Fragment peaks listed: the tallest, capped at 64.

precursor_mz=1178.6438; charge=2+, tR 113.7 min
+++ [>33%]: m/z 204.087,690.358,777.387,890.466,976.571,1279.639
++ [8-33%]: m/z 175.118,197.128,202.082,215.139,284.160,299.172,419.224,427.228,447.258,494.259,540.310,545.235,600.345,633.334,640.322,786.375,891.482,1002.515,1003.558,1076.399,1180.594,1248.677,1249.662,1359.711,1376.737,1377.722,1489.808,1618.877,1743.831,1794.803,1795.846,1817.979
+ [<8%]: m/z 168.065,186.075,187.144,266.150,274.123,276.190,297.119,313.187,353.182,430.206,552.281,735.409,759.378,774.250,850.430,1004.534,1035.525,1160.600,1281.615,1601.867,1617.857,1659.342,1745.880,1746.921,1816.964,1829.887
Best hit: LGQQLAQQLQASNPQLVNHLR
Estimated probability: 0.99
Mods: none
Elemental formula: C101H170N34O31
Calculated mass: 2355.2771 Da
Precursor mass error: -1.7 ppm
Explained intensity: 23%
Bonds covered: 10 of 20
Source protein: Putative heat shock protein 70 (Hsp70)-interacting protein (A0A3Q0KH17)
Protein positions: 301-321
Taxon: Schistosoma mansoni
Precursor neutral mass: 2355.273 Da
Order taken from the database: L1-Q3, A6-Q7, A11-N13, P14-V17, N18-L20
Interpreted peaks: 976.571 is y(8), 175.118 is y(1), 1489.808 is y(13), 1248.677 is y(11), 1376.737 is y(12), 1249.662 is b(12)-17, 1817.979 is b(17), 540.310 is b(5), 299.172 is b(3), 427.228 is b(4), 1359.711 is y(12)-17, 1617.857 is y(14), 1816.964 is y(16), 850.430 is b(8)-17, 1160.600 is y(10)-17, 313.187 is int(QLA)

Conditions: Source species: Schistosoma mansoni. Conditions of this sample: material: male head; time: adult, 45 days after mouse infection; sex: male. Proteins were subjected to digestion with trypsin.